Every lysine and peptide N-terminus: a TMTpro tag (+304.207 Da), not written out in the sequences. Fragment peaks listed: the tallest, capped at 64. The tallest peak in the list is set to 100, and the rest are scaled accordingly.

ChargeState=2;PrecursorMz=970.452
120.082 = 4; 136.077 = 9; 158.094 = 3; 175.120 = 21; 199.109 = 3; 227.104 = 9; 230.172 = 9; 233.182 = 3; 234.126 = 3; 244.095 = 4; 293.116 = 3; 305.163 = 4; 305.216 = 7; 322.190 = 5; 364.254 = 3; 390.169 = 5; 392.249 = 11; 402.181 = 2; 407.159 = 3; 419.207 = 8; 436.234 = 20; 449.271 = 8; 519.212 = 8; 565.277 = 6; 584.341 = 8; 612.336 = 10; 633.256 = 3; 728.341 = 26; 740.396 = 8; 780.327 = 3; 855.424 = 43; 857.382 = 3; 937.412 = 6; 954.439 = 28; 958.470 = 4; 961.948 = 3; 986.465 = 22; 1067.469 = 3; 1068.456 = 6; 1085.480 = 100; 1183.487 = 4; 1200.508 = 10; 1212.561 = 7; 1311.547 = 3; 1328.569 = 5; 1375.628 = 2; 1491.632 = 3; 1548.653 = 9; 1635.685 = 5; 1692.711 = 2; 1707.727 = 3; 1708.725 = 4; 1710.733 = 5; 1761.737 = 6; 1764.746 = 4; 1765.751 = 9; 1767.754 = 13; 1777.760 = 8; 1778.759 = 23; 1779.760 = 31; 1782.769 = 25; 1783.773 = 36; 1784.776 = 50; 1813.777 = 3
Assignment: SGYQDMPEYENFR
P(correct): 0.99
Modified residues: only the fixed ones | Bonds covered: 12 of 12 | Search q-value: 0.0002 | Organism: Mus musculus | Neutral mass: 1938.889 Da
Peak labels:
y8 1085.480
b5 855.424
y7 954.439
y5 728.341
b6 986.465
y1 175.120
y3 436.234
b1 392.249
y9 1200.508
b3 612.336
int(PE) 227.104
y12 1548.653
imm(Y) 136.077
a3 584.341
y3-NH3 419.207
int(PEYE) 519.212
b4 740.396
b2 449.271
tag ion 305.216
b8 1212.561
y4 565.277
y8-NH3 1068.456
y7-NH3 937.412
y2 322.190
int(PEY) 390.169
y10 1328.569
y2-NH3 305.163
a6 958.470
imm(F) 120.082
y9-NH3 1183.487
int(QD) 244.095
y6 857.382
y8-H2O 1067.469
a1 364.254
int(EY) 293.116
parent-NH3 2+ 961.948
int(PEYEN) 633.256
y1-NH3 158.094
y10-NH3 1311.547
int(YQD) 407.159
int(PEYENF) 780.327
y11 1491.632
int(PE-CO) 199.109
b9 1375.628

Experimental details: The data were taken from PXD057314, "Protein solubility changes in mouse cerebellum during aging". Sample origin: Mus musculus. Experimental condition: run type: fraction series; material: cerebellum; fraction: 42. The digest was prepared with trypsin. Data were collected with HCD fragmentation on Orbitrap Exploris 480.